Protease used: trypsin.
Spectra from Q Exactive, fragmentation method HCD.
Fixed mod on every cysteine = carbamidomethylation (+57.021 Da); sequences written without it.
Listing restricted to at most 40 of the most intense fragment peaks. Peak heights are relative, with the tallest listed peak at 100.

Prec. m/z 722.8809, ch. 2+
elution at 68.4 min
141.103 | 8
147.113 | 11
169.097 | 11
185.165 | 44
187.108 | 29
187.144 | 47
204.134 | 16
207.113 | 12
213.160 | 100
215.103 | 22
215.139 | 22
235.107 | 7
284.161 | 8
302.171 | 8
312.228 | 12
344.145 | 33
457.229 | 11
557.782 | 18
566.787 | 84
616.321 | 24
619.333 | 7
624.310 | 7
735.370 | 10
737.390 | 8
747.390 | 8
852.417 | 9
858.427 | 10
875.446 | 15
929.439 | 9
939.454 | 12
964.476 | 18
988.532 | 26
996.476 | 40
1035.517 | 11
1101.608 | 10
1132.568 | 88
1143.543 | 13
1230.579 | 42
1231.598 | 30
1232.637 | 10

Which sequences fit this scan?
DVEILQQTIEEK, almost certain, 99%

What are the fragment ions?
y1 = 147.113; a2 = 187.108; b2 = 215.103; b3 = 344.145; b4 = 457.229; y5 = 619.333; y6 = 747.390; y7-NH3 = 858.427; y7 = 875.446; y8 = 988.532; y9 = 1101.608
Another precursor seems to contribute: TLSFGSDLNYATR, charge 2, m/z 722.86; its peaks: b2 = 215.139; b3 = 302.171; y5 = 624.310; y6 = 737.390; y7 = 852.417; y8 = 939.454; y9 = 996.476; y10 = 1143.543; y11 = 1230.579